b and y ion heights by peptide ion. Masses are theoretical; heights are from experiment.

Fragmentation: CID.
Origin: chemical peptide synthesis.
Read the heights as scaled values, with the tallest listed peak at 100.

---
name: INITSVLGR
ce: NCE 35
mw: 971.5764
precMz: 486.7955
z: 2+
productMz: [632.373,745.457,228.134,531.325,341.218,345.224,442.266,232.140,444.293,859.500,628.366,741.451,175.119,529.298,373.232,430.253,798.472]
int: [100.0,85.0,73.0,58.0,34.0,24.0,21.0,18.0,18.0,10.0,9.0,7.0,5.0,5.0,4.0,3.0,2.0]
label: ["y6","y7","b2","y5","b3","y3","b4","y2","y4","y8","b6","b7","y1","b5","y7++","y8++","b8"]

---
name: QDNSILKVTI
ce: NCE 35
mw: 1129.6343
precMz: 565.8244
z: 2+
productMz: [500.277,460.313,898.499,233.150,573.397,671.336,887.556,686.481,799.431,332.218,449.753,773.513,999.547,244.093,445.168,358.136,400.219]
int: [100.0,54.5,50.0,47.7,40.9,22.7,18.2,15.9,15.9,11.4,11.4,11.4,11.4,9.1,6.8,4.5,4.5]
label: ["b9++","y4","b8","y2","y5","b6","y8","y6","b7","y3","b8++","y7","b9","b2","b4","b3","b7++"]

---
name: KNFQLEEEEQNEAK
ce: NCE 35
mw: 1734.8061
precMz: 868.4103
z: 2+
productMz: [1105.464,1218.548,976.422,847.379,1493.675,1607.718,718.337,760.399,1518.671,1147.527,1018.484,1346.607,631.356,1275.585,589.294,1589.708,889.441,390.214,461.235,804.363,759.839,795.358,1389.628,518.272,695.318,347.193,553.236,638.296,747.341,609.778,673.807]
int: [100.0,85.0,72.0,48.0,48.0,45.0,41.0,36.0,35.0,28.0,25.0,23.0,21.0,20.0,19.0,17.0,16.0,15.0,15.0,13.0,12.0,12.0,10.0,7.0,5.0,4.0,2.0,2.0,2.0,1.0,1.0]
label: ["y9","y10","y8","y7","y12","y13","y6","b6","b12","b9","b8","y11","b5","b10","y5","b13","b7","b3","y4","y13++","b12++","b13++","b11","b4","b11++","y3","y9++","b10++","y12++","y10++","y11++"]

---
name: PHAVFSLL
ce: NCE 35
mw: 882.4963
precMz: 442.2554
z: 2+
productMz: [752.409,376.708,639.325,552.293,405.224,479.286,132.102,245.186,332.218,235.119,306.156,320.166,578.355]
int: [100.0,36.0,26.0,21.0,20.0,16.0,14.0,13.0,10.0,3.0,3.0,3.0,3.0]
label: ["b7","b7++","b6","b5","b4","y4","y1","y2","y3","b2","b3","b6++","y5"]

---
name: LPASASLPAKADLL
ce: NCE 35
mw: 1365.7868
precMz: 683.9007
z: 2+
productMz: [727.435,627.359,618.353,640.366,561.811,927.551,1156.657,527.282,840.519,1122.615,578.832,998.588,1085.620,440.250,808.456,936.551,1007.588,559.345,464.279,282.181,1235.699,211.144,245.186,369.213,504.298,630.382,543.314,431.250,499.798,737.419,1253.710]
int: [100.0,75.0,57.0,48.0,37.0,35.0,23.0,21.0,15.0,15.0,14.0,13.0,10.0,9.0,7.0,7.0,7.0,6.0,5.0,4.0,4.0,3.0,3.0,3.0,3.0,3.0,2.0,1.0,1.0,1.0,1.0]
label: ["y7","y13++","b13++","b7","b12++","y9","y12","b6","y8","b12","y12++","y10","y11","b5","b9","b10","b11","y5","y9++","b3","b13","b2","y2","b4","b11++","y6","y11++","y4","y10++","b8","y13"]

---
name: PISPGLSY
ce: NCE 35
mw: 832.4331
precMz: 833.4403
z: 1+
productMz: [536.271,623.304,565.334,652.366,298.176,452.250,269.113]
int: [100.0,38.0,16.0,14.0,2.0,2.0,1.0]
label: ["y5","y6","b6","b7","b3","b5","y2"]

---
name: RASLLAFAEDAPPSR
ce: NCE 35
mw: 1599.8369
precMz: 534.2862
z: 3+
productMz: [456.257,573.301,228.632,480.269,415.748,527.294,642.321,759.451,612.383,621.828,1145.595,359.204,771.363,380.229,643.841,687.357,421.704,830.488,537.783,713.870,842.400,670.354,175.119,386.185,428.262,495.238,541.346,722.875,264.150,587.299,262.151,1074.558]
int: [100.0,89.0,23.0,23.0,20.0,14.0,13.0,13.0,12.0,12.0,9.0,8.0,8.0,7.0,7.0,7.0,6.0,6.0,5.0,5.0,5.0,4.0,3.0,3.0,3.0,3.0,3.0,3.0,2.0,2.0,1.0,1.0]
label: ["y4","b11++","y4++","b9++","b8++","y5","y6","b7","b6","b12++","b11","y3","y7","b7++","y12++","y13++","y8++","b8","b10++","b14++","y8","b13++","y1","y7++","b4","y9++","b5","y14++","y5++","y11++","y2","b10"]

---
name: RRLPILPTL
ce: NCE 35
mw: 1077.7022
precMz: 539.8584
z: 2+
productMz: [474.311,330.202,375.261,423.787,426.294,461.808,443.286,749.514,313.210,523.346,947.615,233.150,636.430,653.423,766.507,318.719]
int: [100.0,13.0,9.0,8.0,6.0,6.0,5.0,5.0,3.0,3.0,3.0,2.0,2.0,2.0,2.0,1.0]
label: ["b8++","y3","b6++","b7++","b3","y8++","y4","b6","b2","b4","b8","y2","b5","y6","y7","b5++"]

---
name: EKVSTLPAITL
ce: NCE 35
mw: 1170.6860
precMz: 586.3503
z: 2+
productMz: [514.324,939.551,658.377,520.803,233.150,521.829,627.408,470.279,545.293,413.737,444.245,755.430,826.467,914.556,1040.599,346.234,728.455,815.487]
int: [100.0,41.4,37.9,31.0,27.6,17.2,13.8,10.3,10.3,6.9,6.9,6.9,6.9,6.9,6.9,3.4,3.4,3.4]
label: ["y5","b9","b6","b10++","y2","y10++","y6","b9++","b5","b8++","b4","b7","b8","y9","b10","y3","y7","y8"]

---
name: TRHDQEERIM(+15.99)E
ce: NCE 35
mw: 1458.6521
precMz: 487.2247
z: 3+
productMz: [475.716,656.807,319.654,510.242,384.175,255.625,583.289,693.324,822.366,448.696,526.747,395.215,601.759,295.096,258.156,408.180,411.687,564.281,638.300,148.060,950.425,198.111]
int: [100.0,96.4,57.1,53.6,50.0,39.3,32.2,32.2,28.6,25.0,25.0,21.4,17.9,14.3,10.7,10.7,10.7,10.7,10.7,7.1,7.1,3.6]
label: ["y7++","b10++","b5++","b4","b6++","b4++","b9++","y5","y6","b7++","b8++","b3","y9++","y2","b2","y3","y6++","y4","b5","y1","y7","b3++"]

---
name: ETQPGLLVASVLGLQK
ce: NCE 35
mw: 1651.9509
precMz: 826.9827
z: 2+
productMz: [1294.809,1027.651,647.908,914.567,815.499,744.461,445.277,711.938,558.361,739.398,1208.688,626.314,657.429,909.504,838.467,1095.604,359.156,1140.735,1197.757,1265.710,1378.794,1506.853,388.255,996.536,275.171]
int: [100.0,61.0,57.0,52.0,46.0,28.0,24.0,19.0,17.0,15.0,14.0,12.0,11.0,10.0,8.0,5.0,4.0,4.0,4.0,4.0,4.0,4.0,3.0,3.0,2.0]
label: ["y13","y10","y13++","y9","y8","y7","y4","y14++","y5","b7","b12","b6","y6","b9","b8","b11","b3","y11","y12","b13","b14","b15","y3","b10","y2"]

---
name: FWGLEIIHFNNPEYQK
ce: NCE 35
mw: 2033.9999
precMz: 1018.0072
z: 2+
productMz: [1176.543,1289.627,1039.484,851.433,1371.684,664.330,996.530,892.416,1402.711,1143.599,746.387,944.473,1597.780,859.471,1257.641,438.235,778.373,1531.754,1760.843,633.303,701.859,391.176,504.261,588.775,880.925,1701.859,567.277,572.303,766.381,799.394,822.923,1888.902,645.317,734.872]
int: [100.0,53.7,51.2,39.0,39.0,36.6,34.2,31.7,29.3,24.4,21.9,21.9,17.1,14.6,14.6,12.2,12.2,12.2,12.2,9.8,9.8,7.3,7.3,7.3,7.3,7.3,4.9,4.9,4.9,4.9,4.9,4.9,2.4,2.4]
label: ["y9","y10","y8","y14++","b11","y5","b8","y7","y11","b9","b6","y15++","b13","b7","b10","y3","y6","y12","b14","b5","y11++","b3","b4","y9++","b14++","y14","y4","b9++","y12++","b13++","y13++","b15","y10++","b12++"]